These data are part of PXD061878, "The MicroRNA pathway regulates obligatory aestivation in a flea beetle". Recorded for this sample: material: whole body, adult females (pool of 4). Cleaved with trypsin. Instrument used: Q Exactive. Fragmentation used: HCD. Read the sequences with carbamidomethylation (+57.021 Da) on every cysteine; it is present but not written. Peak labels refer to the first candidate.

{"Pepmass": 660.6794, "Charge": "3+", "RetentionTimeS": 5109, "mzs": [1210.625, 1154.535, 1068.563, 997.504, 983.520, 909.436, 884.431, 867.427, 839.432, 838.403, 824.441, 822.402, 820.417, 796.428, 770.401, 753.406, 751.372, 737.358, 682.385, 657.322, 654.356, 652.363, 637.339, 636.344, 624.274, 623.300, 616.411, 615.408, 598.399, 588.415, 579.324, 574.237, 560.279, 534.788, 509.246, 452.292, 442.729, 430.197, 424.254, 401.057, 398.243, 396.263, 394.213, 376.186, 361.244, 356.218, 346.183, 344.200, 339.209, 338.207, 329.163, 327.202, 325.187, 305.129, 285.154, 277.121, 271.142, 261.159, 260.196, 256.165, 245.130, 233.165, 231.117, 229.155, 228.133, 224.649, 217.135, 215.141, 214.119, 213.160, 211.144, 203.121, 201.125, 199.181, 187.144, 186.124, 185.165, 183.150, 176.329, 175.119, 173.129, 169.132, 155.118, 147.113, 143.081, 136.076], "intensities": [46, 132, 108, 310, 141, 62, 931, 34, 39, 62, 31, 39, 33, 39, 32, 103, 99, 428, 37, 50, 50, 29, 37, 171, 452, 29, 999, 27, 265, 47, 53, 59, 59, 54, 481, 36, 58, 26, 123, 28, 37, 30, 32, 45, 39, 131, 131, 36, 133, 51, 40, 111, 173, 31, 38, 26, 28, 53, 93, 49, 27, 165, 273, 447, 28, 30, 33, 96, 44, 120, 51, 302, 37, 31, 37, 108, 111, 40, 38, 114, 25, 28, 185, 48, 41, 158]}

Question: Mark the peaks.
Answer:
175.119  y1
346.183  y3
509.246  y4
624.274  y5
737.358  y6
884.431  y7
997.504  y8
1210.625  y10
231.117  b2
344.200  b3
560.279  b5
657.322  b6
770.401  b7
983.520  b9
867.427  b8-NH3
203.121  a2
183.150  internal PL-CO
185.165  internal VL-CO
186.124  internal NV-CO
187.144  internal IT-CO
211.144  internal PL
213.160  internal VL
214.119  internal NV
215.141  internal IT
217.135  internal MI-CO
228.133  internal LN
233.165  internal LF-CO
245.130  internal MI
261.159  internal LF
325.187  internal PLN
327.202  internal LNV
376.186  internal FID
424.254  internal PLNV
136.076  immonium Y

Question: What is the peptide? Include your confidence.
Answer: VMITDPLNVLFIDYGNR
ID confidence: high, 99%
Other contenders: -

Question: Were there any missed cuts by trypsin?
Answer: No, none.